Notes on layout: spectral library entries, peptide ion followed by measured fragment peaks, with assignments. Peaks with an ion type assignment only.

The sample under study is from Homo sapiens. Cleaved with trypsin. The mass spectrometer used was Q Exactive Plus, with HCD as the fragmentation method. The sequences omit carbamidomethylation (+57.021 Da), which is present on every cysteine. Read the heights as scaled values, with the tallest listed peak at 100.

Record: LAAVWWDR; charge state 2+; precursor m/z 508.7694
143.118: 21 int. AV-CO, 157.133: 49 a2, 158.092: 3 y1-NH3, 159.091: 11 immonium W,
171.114: 6 int. AV, 175.119: 26 y1, 185.128: 67 b2, 242.149: 3 int. AAV,
256.165: 43 b3, 286.155: 4 int. VW, 290.145: 3 y2, 323.141: 6 y4-NH3²⁺,
331.659: 6 y4²⁺, 381.189: 4 y5²⁺, 476.224: 24 y3, 645.276: 4 y4-NH3,
662.304: 97 y4, 761.372: 39 y5, 832.410: 100 y6, 903.450: 46 y7
Reliability: very high, 99%

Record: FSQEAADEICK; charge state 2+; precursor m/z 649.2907
120.081: 100 immonium F, 129.102: 40 y1-H2O, 130.086: 7 y1-NH3, 133.043: 5 immonium C(cam),
147.113: 17 y1, 207.113: 33 a2, 216.098: 20 int. SQ, 217.098: 8 b2-H2O,
230.114: 5 int. QE-CO, 235.107: 20 b2, 240.098: 3 int. QE-H2O, 258.108: 12 int. QE,
289.134: 4 y2-H2O, 307.143: 46 y2, 316.112: 6 int. ADE, 345.153: 20 b3-H2O,
363.164: 8 b3, 387.150: 6 int. EAAD, 416.178: 4 int. SQEA, 420.227: 15 y3,
464.212: 3 a4, 492.211: 6 b4, 523.234: 41 y9-H2O²⁺, 531.262: 4 y4-H2O,
532.241: 5 y9²⁺, 549.271: 21 y4, 563.244: 4 b5, 567.245: 5 y10-NH3²⁺,
664.296: 33 y5, 735.332: 52 y6, 806.371: 73 y7, 917.396: 13 y8-H2O,
935.413: 67 y8, 1046.444: 24 y9-NH3, 1063.472: 15 y9, 1132.496: 4 y10-H2O,
1150.503: 18 y10
Reliability: very high, 99%

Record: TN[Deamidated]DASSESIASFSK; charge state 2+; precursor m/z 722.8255
120.081: 28 immonium F, 129.102: 50 y1-H2O, 130.086: 9 y1-NH3, 147.113: 25 y1,
159.077: 11 int. AS, 199.070: 13 b2-H2O, 216.133: 9 y2-H2O, 217.082: 29 b2,
231.061: 21 int. N[Deamidated]D, 234.145: 31 y2, 302.098: 21 int. N[Deamidated]DA, 314.099: 22 b3-H2O,
332.108: 59 b3, 375.152: 15 a4, 381.212: 18 y3, 385.137: 15 b4-H2O,
403.148: 22 b4, 468.241: 39 y4, 539.285: 44 y5, 652.372: 14 y6,
713.833: 17 precursor-H2O²⁺, 739.395: 41 y7, 868.442: 36 y8, 955.472: 79 y9,
1042.502: 100 y10, 1046.420: 11 b11-H2O, 1113.548: 70 y11, 1228.580: 21 y12,
1343.589: 15 y13
Reliability: very high, 98%